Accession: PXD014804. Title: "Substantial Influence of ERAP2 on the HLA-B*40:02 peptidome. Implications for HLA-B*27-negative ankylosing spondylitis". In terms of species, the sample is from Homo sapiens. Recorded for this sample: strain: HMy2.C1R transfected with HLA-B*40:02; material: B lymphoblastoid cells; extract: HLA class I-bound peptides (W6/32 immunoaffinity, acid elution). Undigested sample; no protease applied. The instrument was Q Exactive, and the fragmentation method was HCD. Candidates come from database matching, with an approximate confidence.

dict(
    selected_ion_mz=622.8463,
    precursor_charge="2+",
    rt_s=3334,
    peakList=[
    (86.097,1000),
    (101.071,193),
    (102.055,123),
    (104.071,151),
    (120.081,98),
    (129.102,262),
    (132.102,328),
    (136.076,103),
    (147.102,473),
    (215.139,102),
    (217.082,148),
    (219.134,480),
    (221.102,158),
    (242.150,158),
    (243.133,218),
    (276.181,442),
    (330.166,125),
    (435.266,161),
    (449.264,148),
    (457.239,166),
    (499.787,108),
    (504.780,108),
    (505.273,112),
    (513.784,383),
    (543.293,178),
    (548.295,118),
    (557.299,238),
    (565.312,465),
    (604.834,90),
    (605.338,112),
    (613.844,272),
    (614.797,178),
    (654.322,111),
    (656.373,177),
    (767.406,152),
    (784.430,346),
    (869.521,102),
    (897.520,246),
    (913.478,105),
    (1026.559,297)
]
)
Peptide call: REKEIQLESL
Certainty: firm, 99%
Next best: nothing close
Modified residues: none
Calculated mass: 1243.6772 Da
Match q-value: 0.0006
Measured neutral mass: 1243.678 Da
Residues the ladder does not order: R1-E4
Peaks accounted for: 86.097 imm L/I, 219.134 y2, 513.784 b8++, 784.430 b6, 132.102 y1, 1026.559 b8, 613.844 prec-H2O++, 897.520 b7, 557.299 b9++, 243.133 EI internal, 101.071 imm Q, 543.293 b4, 656.373 b5, 242.150 IQ internal, 767.406 b6-NH3, 449.264 b7++, 217.082 ES internal, 330.166 y3-H2O, 102.055 imm E, 548.295 b9-H2O++, 505.273 b8-NH3++, 504.780 b8-H2O++, 215.139 EI-CO internal, 869.521 a7